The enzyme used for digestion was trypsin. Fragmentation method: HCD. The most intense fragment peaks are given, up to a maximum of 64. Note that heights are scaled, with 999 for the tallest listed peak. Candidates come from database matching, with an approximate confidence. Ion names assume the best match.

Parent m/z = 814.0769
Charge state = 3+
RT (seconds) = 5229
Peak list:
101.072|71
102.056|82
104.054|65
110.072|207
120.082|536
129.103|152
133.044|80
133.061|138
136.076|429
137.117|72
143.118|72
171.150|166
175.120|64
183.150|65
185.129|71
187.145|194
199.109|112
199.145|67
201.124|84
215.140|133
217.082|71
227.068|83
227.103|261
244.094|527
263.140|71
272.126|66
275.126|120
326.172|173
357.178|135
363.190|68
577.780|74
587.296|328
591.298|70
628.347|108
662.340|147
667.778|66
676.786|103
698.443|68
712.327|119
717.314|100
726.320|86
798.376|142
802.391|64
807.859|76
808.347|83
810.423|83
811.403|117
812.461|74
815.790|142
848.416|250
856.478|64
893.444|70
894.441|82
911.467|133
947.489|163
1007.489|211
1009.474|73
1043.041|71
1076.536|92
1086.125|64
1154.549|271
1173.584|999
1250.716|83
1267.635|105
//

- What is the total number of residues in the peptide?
  Its length is 21 residues.

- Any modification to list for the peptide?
  Nope.

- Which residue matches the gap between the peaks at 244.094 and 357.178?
  Taking the difference yields 113.084, in agreement with leucine or isoleucine (L/I), residue mass 113.084.

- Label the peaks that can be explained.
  {"363.190": "y3 +SEK", "591.298": "y5 +EV", "662.340": "y6 +A", "848.416": "y7 +W", "947.489": "y8 +V", "1076.536": "y9 +E", "1173.584": "y10 +P", "587.296": "y10(2+)", "244.094": "b2 +DQ", "357.178": "b3 +I", "893.444": "b8", "1007.489": "b9 +N", "1154.549": "b10 +F", "577.780": "b10(2+)", "1267.635": "b11 +I", "129.103": "y1-H2O", "911.467": "y15-NH3(2+)", "227.068": "b2-NH3", "187.145": "int. IT-CO", "199.109": "int. PE-CO", "215.140": "int. IT", "217.082": "int. SE", "227.103": "int. PE", "326.172": "int. PEV", "101.072": "imm. Q", "102.056": "imm. E", "120.082": "imm. F", "136.076": "imm. Y"}

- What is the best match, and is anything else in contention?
  #1 DQITSGKYNFIPEVWAEVSEK (confidence 99%)